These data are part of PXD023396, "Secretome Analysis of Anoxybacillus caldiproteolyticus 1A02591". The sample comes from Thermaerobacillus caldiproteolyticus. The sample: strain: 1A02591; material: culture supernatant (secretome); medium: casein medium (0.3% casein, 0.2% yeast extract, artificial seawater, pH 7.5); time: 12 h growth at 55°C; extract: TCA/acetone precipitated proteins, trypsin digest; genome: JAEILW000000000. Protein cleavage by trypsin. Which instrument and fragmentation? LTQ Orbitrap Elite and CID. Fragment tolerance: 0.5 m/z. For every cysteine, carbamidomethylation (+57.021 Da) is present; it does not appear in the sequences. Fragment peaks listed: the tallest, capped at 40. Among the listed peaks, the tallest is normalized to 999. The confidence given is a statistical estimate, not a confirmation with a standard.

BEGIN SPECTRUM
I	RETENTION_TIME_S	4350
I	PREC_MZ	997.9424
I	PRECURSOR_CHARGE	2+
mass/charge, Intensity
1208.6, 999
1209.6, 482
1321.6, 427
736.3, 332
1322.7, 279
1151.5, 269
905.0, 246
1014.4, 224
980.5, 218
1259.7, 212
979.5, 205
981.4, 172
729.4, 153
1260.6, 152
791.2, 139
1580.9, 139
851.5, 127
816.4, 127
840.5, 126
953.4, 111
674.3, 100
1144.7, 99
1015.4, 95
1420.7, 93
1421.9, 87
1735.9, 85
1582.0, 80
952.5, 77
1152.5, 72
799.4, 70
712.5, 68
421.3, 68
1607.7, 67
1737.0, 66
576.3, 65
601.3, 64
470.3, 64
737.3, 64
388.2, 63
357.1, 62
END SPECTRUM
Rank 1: ADEVCVIGHYDCGMGAIK (confidence 99%)
Modifications: only the fixed ones
Theoretical neutral mass: 1993.8696 Da
Precursor mass error: +0.3 ppm
Intensity explained: 80%
Protein's organism: Thermaerobacillus caldiproteolyticus
Precursor neutral mass: 1993.870 Da
Marked peaks:
  388.2 y4
  576.3 y6
  674.3 b6
  736.3 y7
  737.3 y7 iso1
  791.2 y14++
  816.4 a8
  840.5 y15++
  851.5 y8
  905.0 y16++
  953.4 y17-H2O++ or a9
  1014.4 y9
  1015.4 y9 iso1
  1144.7 b10
  1151.5 y10
  1152.5 y10 iso1
  1208.6 y11
  1209.6 y11 iso1
  1259.7 b11
  1260.6 b11 iso1
  1321.6 y12
  1322.7 y12 iso1
  1420.7 y13
  1580.9 y14
  1582.0 y14 iso1
  1607.7 b14
  1735.9 b16
  1737.0 b16 iso1